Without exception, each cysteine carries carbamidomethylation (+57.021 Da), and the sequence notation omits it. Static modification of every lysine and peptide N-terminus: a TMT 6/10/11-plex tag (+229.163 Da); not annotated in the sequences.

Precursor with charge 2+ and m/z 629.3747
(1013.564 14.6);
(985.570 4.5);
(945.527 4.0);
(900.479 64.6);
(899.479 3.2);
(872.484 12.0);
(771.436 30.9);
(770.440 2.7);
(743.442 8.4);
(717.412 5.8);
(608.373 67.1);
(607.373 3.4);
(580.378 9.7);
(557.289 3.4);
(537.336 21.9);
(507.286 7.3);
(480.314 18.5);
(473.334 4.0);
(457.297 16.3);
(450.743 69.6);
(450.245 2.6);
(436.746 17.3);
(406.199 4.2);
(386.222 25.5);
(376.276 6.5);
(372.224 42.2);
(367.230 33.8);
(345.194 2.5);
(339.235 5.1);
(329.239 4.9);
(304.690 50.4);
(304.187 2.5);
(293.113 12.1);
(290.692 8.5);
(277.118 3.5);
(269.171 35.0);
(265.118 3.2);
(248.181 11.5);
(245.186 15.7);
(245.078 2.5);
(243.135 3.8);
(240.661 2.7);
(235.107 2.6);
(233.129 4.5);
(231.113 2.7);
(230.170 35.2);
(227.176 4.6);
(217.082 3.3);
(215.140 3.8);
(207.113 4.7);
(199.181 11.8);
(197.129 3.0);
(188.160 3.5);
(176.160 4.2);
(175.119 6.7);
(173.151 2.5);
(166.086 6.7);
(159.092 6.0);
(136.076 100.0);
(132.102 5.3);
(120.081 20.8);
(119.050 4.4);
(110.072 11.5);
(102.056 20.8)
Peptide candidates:
1. HLGAYELLL [confident, 99%]
Mods: only the fixed ones
Chemical formula: C57[13C]4H97N12[15N]O15
Calculated monoisotopic mass: 1256.7332 Da
Error: +1.3 ppm
Share of listed intensity explained: 72%
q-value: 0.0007
Protein's organism: Bos taurus
Measured neutral mass: 1256.735 Da
Peptide ends: one end was not made by the enzyme
Residues the ladder does not order: none
Ions assigned: 136.08 imm Y, 450.74 b6²⁺, 608.37 b4, 900.48 b6, 304.69 b4²⁺, 230.17 intact tag, 367.23 b1, 771.44 b5, 386.22 b5²⁺, 537.34 b3, 102.06 imm E, 480.31 b2, 245.19 y2, 1013.56 b7, 293.11 internal YE, 872.48 a6, 110.07 imm H, 580.38 a4, 743.44 a5, 507.29 b7²⁺, 132.10 y1, 339.24 a1, 207.11 internal AY-CO, 227.18 y2-H2O, 985.57 a7, 406.20 internal YEL, 215.14 internal EL-CO, 243.14 internal EL, 265.12 internal YE-CO, 235.11 internal AY

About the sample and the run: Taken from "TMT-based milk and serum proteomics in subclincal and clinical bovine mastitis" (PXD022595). The sample originates from Bos taurus. Recorded for this sample: material: serum. The enzyme used for digestion was trypsin. Acquisition instrument: Q Exactive.